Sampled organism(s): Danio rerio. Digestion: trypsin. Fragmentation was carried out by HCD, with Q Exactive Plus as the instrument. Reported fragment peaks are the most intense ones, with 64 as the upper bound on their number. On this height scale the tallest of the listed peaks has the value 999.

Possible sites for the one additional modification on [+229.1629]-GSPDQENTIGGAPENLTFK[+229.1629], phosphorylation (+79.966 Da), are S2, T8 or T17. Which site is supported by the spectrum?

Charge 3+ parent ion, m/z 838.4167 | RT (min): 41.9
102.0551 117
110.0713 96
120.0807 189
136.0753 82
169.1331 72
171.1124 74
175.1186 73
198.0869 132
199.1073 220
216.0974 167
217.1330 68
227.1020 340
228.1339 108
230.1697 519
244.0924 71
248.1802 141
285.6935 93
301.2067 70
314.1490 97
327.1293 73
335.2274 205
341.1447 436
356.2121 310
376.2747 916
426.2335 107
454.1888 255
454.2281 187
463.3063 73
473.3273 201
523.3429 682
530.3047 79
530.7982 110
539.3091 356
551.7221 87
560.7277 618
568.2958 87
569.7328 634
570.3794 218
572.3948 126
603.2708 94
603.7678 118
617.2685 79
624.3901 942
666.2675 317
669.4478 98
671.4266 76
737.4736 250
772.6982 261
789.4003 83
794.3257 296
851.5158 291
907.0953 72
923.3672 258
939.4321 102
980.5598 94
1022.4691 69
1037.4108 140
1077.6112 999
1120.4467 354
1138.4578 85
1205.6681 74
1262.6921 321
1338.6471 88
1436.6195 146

There is a fit between b4 at 666.2675, b5 at 794.3257 and b6 at 923.3672 and S2, and none between b4 at 666.2675, b5 at 794.3257 and b6 at 923.3672 and T8. A fit to y7++ at 539.3091, y3 at 624.3901 and y7 at 1077.6112 is obtained with S2 and not with T17. S2 bears the modification, and the peptide is [+229.1629]-GS[+79.9663]PDQENTIGGAPENLTFK[+229.1629].

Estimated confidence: confident, 99%
Peak identities:
376.2747: y1
523.3429: y2
624.3901: y3
737.4736: y4
851.5158: y5
980.5598: y6
1077.6112: y7
539.3091: y7++
1205.6681: y9
1262.6921: y10
454.1888: b2
666.2675: b4
794.3257: b5
923.3672: b6
1037.4108: b7
1138.4578: b8
1436.6195: b12
530.3047: y7-H2O++
530.7982: y7-NH3++
356.2121: b2-H3PO4
568.2958: b4-H3PO4
939.4321: b7-H3PO4
1120.4467: b8-H2O
1338.6471: b12-H3PO4
171.1124: int(IG)
198.0869: int(NT-H2O)
199.1073: int(PE-CO)
216.0974: int(NT)
227.1020: int(PE)
228.1339: int(NL)
244.0924: int(DQ)
341.1447: int(PDQ)
454.2281: int(PENL)
102.0551: E immonium
120.0807: F immonium
230.1697: intact tag